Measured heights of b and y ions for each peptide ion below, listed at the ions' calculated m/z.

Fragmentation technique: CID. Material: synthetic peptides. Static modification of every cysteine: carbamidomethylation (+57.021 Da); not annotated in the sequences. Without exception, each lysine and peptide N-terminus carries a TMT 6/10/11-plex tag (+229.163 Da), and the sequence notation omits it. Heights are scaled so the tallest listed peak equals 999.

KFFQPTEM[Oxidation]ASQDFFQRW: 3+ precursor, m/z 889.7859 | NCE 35
361.20 77 y2
441.29 230 b3^2
449.71 77 y6^2
489.26 77 y3
505.32 692 b4^2
587.43 77 b1
604.37 307 b6^2
636.33 154 y4
668.89 692 b7^2
734.50 77 b2
742.40 307 b8^2
777.92 230 b9^2
783.39 845 y5
821.44 999 b10^2
829.87 307 y13^2
898.42 230 y6
942.98 615 b12^2
1009.62 768 b4
1016.52 154 b13^2
1026.48 154 y7
1040.96 77 y16^2
1090.05 77 b14^2
1113.51 384 y8
1184.55 230 y9
1331.58 77 y10
1658.73 77 y13

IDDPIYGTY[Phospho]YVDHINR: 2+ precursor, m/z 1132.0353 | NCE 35
343.25 60 b1
402.25 20 y3
458.28 240 b2
539.30 350 y4
573.31 999 b3
630.77 40 y9^2
654.33 30 y5
659.28 110 y10^2
670.36 30 b4
740.82 30 y11^2
753.40 30 y6
783.45 110 b5
845.88 60 y13^2
903.40 130 y14^2
916.46 90 y7
931.42 50 b13^2
946.51 180 b6
960.91 110 y15^2
987.96 50 b14^2
1003.53 130 b7
1044.98 100 b15^2
1104.58 220 b8
1260.54 30 y9
1317.56 180 y10
1347.61 50 b9
1480.63 110 y11
1510.67 40 b10
1593.71 130 y12
1609.74 40 b11
1690.76 669 y13
1724.77 210 b12
1805.79 150 y14
1861.82 40 b13
1920.82 80 y15
1974.91 20 b14

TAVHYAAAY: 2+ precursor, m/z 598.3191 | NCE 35
319.69 90 b4^2
401.23 170 b5^2
436.75 420 b6^2
472.26 999 b7^2
501.32 40 b3
507.78 759 b8^2
558.26 20 y5
638.38 90 b4
695.31 10 y6
801.45 40 b5
872.48 20 b6

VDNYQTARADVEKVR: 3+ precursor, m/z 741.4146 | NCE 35
316.23 20 y3^2
329.24 40 b1
430.28 80 y5^2
444.27 250 b2
487.80 10 y6^2
523.31 10 y7^2
558.31 40 b3
589.31 110 b8^2
601.36 10 y8^2
624.83 20 b9^2
631.45 100 y3
636.88 30 y9^2
682.34 639 b10^2
687.41 30 y10^2
721.37 999 b4
760.49 20 y4
796.40 130 b12^2
832.97 20 y12^2
849.43 50 b5
859.56 330 y5
889.99 519 y13^2
947.50 180 y14^2
950.48 20 b6
974.58 60 y6
1021.52 20 b7
1024.56 230 b14^2
1045.62 60 y7
1363.68 30 b10

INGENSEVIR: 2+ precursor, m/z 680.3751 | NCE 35
288.20 57 y2
343.25 340 b1
359.20 57 y6^2
387.27 409 y3
452.23 170 y8^2
457.30 227 b2
509.25 11 y9^2
514.32 68 b3
516.31 45 y4
603.35 148 y5
643.36 568 b4
717.39 511 y6
757.40 170 b5
844.44 136 b6
846.43 79 y7
903.45 272 y8
973.48 954 b7
1017.50 999 y9
1072.55 715 b8
1185.63 624 b9

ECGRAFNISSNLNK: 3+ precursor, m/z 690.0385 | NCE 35
302.21 32 y3^2
359.21 159 b1
366.69 95 b4^2
376.28 444 y1
402.21 79 b5^2
402.74 16 y5^2
446.26 32 y6^2
475.74 48 b6^2
490.32 809 y2
502.80 32 y7^2
519.24 95 b2
532.76 602 b7^2
559.82 32 y8^2
576.26 174 b3
589.30 206 b8^2
603.40 444 y3
632.82 539 b9^2
668.87 254 y10^2
676.33 222 b10^2
717.45 301 y4
732.37 79 b4
733.36 999 b11^2
746.93 32 y11^2
775.44 365 y12^2
789.90 507 b12^2
803.40 63 b5
804.48 476 y5
846.92 333 b13^2
855.45 824 y13^2
891.51 682 y6
950.47 48 b6
1004.59 174 y7
1064.51 79 b7
1118.64 48 y8
1177.60 79 b8
1264.63 32 b9
1265.71 48 y9
1336.74 48 y10
1351.66 16 b10
1465.71 16 b11
1578.79 16 b12

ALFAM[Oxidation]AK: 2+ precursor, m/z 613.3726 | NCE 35
301.21 729 b1
376.28 430 y1
414.29 949 b2
447.31 450 y2
463.27 20 y6^2
561.36 999 b3
594.35 320 y3
632.40 629 b4
665.39 549 y4
779.43 250 b5
812.45 729 y5
850.47 260 b6
925.54 529 y6

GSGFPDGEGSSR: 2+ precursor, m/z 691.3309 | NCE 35
287.19 20 b1
374.22 20 b2
406.20 210 y4
431.25 40 b3
578.31 250 b4
592.27 999 y6
675.37 20 b5
707.30 10 y7
790.39 949 b6
804.35 120 y8
847.41 30 b7
951.42 20 y9
976.46 190 b8
1008.44 30 y10
1033.48 30 b9
1095.47 30 y11
1120.51 30 b10
1207.54 30 b11

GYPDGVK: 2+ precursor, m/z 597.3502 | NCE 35
287.19 130 b1
376.28 190 y1
450.26 390 b2
454.26 20 y6^2
475.34 30 y2
532.37 999 y3
547.31 20 b3
647.39 30 y4
662.33 859 b4
719.36 60 b5
744.45 509 y5
818.42 90 b6
907.51 50 y6

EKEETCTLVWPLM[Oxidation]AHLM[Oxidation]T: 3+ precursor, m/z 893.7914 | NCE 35
380.18 11 y3
423.26 22 b3^2
473.23 11 y8^2
487.78 33 b4^2
517.24 33 y4
538.31 22 b5^2
566.27 43 y9^2
588.28 22 y5
615.80 22 y10^2
618.32 43 b6^2
668.84 119 b7^2
716.47 119 b2
722.87 11 y12^2
725.39 500 b8^2
735.32 33 y6
774.92 999 b9^2
802.89 22 y13^2
845.51 33 b3
848.40 76 y7
853.41 22 y14^2
867.96 217 b10^2
916.49 22 b11^2
945.45 217 y8
973.03 43 b12^2
974.56 11 b4
1046.55 54 b13^2
1082.07 65 b14^2
1131.53 163 y9
1150.59 33 b15^2
1161.08 11 y17^2
1230.60 54 y10
1343.69 11 y11
1449.77 11 b8
1548.83 43 b9
1734.91 11 b10

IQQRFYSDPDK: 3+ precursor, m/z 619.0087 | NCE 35
343.25 10 b1
376.28 110 y1
378.24 20 b4^2
471.31 10 b2
588.36 350 y3
599.37 10 b3
634.34 999 b8^2
740.38 80 b10^2
756.89 10 y10^2

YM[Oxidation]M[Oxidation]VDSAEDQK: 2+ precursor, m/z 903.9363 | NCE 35
376.28 80 y1
393.23 80 b1
504.33 999 y2
540.27 30 b2
619.36 170 y3
687.30 30 b3
707.82 10 y10^2
748.40 50 y4
786.37 50 b4
819.44 80 y5
906.47 140 y6
988.43 20 b6
1021.50 90 y7
1059.47 20 b7
1120.57 60 y8
1188.51 80 b8
1267.60 30 y9
1303.54 619 b9
1414.64 40 y10
1431.60 30 b10

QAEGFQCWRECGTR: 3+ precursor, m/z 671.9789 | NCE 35
247.11 33 y4^2
276.17 33 y2
333.19 65 y3
358.23 229 b1
429.27 164 b2
482.72 98 y7^2
493.22 393 y4
558.31 475 b3
562.74 49 y8^2
615.33 573 b4
622.26 262 y5
626.77 65 y9^2
696.84 213 b9^2
700.30 33 y10^2
728.81 999 y11^2
761.36 688 b10^2
762.40 524 b5
778.36 16 y6
793.34 147 y12^2
828.85 655 y13^2
841.37 164 b11^2
869.89 229 b12^2
890.46 262 b6
920.41 622 b13^2
964.44 33 y7
1050.49 115 b7
1236.57 49 b8